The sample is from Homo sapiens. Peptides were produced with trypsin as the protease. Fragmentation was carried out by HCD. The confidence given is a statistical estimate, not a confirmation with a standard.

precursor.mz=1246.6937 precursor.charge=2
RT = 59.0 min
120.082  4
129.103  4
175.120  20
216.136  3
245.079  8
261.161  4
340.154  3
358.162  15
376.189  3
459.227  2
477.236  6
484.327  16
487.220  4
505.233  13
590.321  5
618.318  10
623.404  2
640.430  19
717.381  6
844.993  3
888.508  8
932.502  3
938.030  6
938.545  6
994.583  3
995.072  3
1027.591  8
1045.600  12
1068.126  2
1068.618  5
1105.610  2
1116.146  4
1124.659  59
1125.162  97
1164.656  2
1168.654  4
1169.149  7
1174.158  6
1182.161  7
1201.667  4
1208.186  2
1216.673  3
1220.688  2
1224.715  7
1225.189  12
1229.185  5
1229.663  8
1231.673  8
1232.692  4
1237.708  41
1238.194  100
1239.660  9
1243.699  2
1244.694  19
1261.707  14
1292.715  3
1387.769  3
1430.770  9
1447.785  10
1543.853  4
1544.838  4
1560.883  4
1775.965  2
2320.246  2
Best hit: EDLFIVSKLWPTFFERPLVR
Match probability: 99%
Modifications: none
Error: +4.0 ppm
Explained intensity: 84%
Bonds covered: 14 of 19
From protein: Aldo-keto reductase family 1 member B10 (AKR1B10, O60218)
Protein positions: 71-90
Measured neutral mass: 2491.373 Da
Order taken from the database: T12-E15, P17-V19
Peak labels: 120.082 (imm(F)) | 175.120 (y1) | 216.136 (internal SK) | 245.079 (b2) | 261.161 (internal LF) | 340.154 (b3-H2O) | 358.162 (b3) | 376.189 (internal DLF) | 477.236 (a4) | 484.327 (y4) | 487.220 (b4-H2O) | 505.233 (b4) | 590.321 (a5) | 618.318 (b5) | 623.404 (y5-NH3) | 640.430 (y5) | 717.381 (b6) | 844.993 (y13++) | 888.508 (y14++) | 932.502 (b8) | 938.030 (y15++) | 994.583 (y16++) | 1027.591 (b9-H2O) | 1045.600 (b9) | 1068.126 (y17++) | 1116.146 (y18-NH3++) | 1124.659 (y18++) | 1125.162 (y18++ 13C) | 1164.656 (y9) | 1182.161 (y19++) | 1231.673 (b10) | 1237.708 (prec-H2O++) | 1238.194 (prec-NH3++) | 1243.699 (y10-H2O) | 1244.694 (y10-NH3) | 1261.707 (y10) | 1430.770 (y11-NH3) | 1447.785 (y11) | 1543.853 (y12-NH3) | 1560.883 (y12)